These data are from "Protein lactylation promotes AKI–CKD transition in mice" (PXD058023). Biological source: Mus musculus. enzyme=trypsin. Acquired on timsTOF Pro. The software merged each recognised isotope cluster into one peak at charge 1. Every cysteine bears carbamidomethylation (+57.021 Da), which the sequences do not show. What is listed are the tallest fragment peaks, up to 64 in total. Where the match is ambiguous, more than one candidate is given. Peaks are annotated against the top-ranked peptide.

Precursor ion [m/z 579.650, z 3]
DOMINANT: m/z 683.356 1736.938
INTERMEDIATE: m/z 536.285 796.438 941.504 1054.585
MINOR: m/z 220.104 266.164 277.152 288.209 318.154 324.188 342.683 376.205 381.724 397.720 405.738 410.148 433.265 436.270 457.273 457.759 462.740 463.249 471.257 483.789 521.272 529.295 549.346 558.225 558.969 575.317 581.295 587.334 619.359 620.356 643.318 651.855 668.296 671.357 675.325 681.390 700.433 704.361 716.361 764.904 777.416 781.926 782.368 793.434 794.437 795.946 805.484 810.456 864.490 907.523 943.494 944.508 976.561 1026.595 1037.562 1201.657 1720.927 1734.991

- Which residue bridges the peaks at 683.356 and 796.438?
  The spacing of 113.082 matches leucine or isoleucine (L/I), whose residue mass is 113.084.

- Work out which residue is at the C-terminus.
  R, arginine.

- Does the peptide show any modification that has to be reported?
  Yes. To report: oxidation on M12.

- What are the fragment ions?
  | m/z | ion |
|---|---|
| 288.209 | y2 +LR |
| 536.285 | y4 +TM[+15.9949] |
| 683.356 | y5 +F |
| 796.438 | y6 +L |
| 943.494 | y7 +F |
| 266.164 | b2 +KH |
| 436.270 | b4 +AV |
| 549.346 | b5 +L |
| 794.437 | b7 +MN |
| 397.720 | b7(2+) |
| 941.504 | b8 +F |
| 471.257 | b8(2+) |
| 1054.585 | b9 +L |
| 1201.657 | b10 +F |
| 651.855 | b11(2+) +T |
| 781.926 | b13(2+) +M[+15.9949]L |
| 619.359 | y5-CH4SO |
| 463.249 | y7-H2O(2+) |
| 777.416 | b7-NH3 |
| 462.740 | b8-NH3(2+) |
| 1037.562 | b9-NH3 |
| 716.361 | b12-H2O(2+) |
| 1026.595 | a9 |
| 1736.938 | precursor |

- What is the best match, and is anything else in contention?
  KHAVLMNFLFTM[+15.9949]LR, 0.99

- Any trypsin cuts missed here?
  Uncut after K1; total 1.